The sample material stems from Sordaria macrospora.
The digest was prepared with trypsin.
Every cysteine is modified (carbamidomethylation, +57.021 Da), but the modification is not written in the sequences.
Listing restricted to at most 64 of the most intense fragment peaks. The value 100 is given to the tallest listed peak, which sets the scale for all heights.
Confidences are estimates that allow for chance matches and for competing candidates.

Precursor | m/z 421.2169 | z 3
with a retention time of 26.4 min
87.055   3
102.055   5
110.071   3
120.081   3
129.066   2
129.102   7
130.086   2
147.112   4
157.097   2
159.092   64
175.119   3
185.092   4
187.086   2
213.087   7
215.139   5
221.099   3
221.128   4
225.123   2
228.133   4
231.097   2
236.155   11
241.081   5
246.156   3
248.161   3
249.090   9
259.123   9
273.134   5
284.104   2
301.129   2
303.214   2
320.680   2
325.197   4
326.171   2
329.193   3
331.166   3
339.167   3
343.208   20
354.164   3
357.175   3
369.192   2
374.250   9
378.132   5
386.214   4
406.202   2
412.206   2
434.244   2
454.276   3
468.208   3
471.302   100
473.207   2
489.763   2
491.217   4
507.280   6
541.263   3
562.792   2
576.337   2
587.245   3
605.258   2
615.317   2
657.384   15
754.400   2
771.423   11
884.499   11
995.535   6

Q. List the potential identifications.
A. M[+15.9949]TELNWPARK (confidence 0.99)

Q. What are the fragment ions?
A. y4+ (471.302) | imm(W) (159.092) | y5+ (657.384) | y4++ (236.155) | y6+ (771.423) | y3+ (374.250) | b2+ (249.090) | y1-H2O+ (129.102) | internal TE-H2O (213.087) | y8++ (507.280) | y8-H2O+ (995.535) | internal NW-CO (273.134) | imm(E) (102.055) | b3+ (378.132) | y1+ (147.112) | internal PAR (325.197) | b2-CH4SO+ (185.092) | y6++ (386.214) | internal LN (228.133) | b4+ (491.217) | internal ELN-H2O (339.167) | y5++ (329.193) | b5-H2O+ (587.245) | y4-NH3+ (454.276) | b5-CH4SO+ (541.263) | imm(N) (87.055) | internal ELN (357.175) | y1-NH3+ (130.086) | y7-NH3++ (434.244) | internal TE (231.097) | y5-NH3++ (320.680) | b4-H2O+ (473.207) | y6-NH3+ (754.400) | internal NW (301.129) | b5+ (605.258) | y2+ (303.214)

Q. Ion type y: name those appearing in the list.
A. y1, y2, y3, y4, y5, y6 and y8.

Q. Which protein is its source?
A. Glycosyl transferase family 1 domain-containing protein (SMACR_05699, A0A8S8ZNX9), residues 623 to 632.

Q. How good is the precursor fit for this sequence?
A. Since the calculated m/z is 421.2168, the error works out to +0.3 ppm.